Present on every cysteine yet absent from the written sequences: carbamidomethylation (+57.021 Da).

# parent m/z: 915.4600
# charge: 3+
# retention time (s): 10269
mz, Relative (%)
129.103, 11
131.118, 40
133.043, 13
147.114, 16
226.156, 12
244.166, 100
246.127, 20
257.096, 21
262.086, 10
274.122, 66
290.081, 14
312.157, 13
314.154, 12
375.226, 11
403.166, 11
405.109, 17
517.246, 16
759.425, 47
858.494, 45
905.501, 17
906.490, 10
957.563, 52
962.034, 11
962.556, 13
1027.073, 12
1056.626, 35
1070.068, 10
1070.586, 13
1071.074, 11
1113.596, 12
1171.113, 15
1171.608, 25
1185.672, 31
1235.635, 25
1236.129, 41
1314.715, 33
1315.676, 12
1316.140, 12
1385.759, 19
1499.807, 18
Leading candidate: ICEDSSELLDSDALNRPLNIMIPK selected as M+1 (confidence 90%)
Modified residues: only the fixed ones | Monoisotopic mass: 2742.3568 Da | Organism: Homo sapiens
Interpreted peaks: 244.166 [y_2] | 274.122 [b_2] | 1236.129 [y_22++ isotope] | 1171.608 [y_21++ isotope] | 1235.635 [y_22++] | 246.127 [a_2] | 405.109 [CED internal] | 905.501 [y_16++] | 147.114 [y_1] | 1171.113 [y_21++] | 133.043 [imm(C(cam))] | 1113.596 [y_20++] | 226.156 [y_2-H2O] | 129.103 [y_1-H2O] | 403.166 [b_3] | 962.034 [y_17++] | 1070.068 [y_19++]

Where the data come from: The biological source of the sample is Homo sapiens. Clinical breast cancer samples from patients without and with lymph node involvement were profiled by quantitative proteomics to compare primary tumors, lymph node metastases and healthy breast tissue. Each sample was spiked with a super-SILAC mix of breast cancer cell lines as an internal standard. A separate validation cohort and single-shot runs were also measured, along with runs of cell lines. The sample: strain: MCF7; material: cell line. Proteins were cut into peptides with trypsin. The fragmentation method was HCD.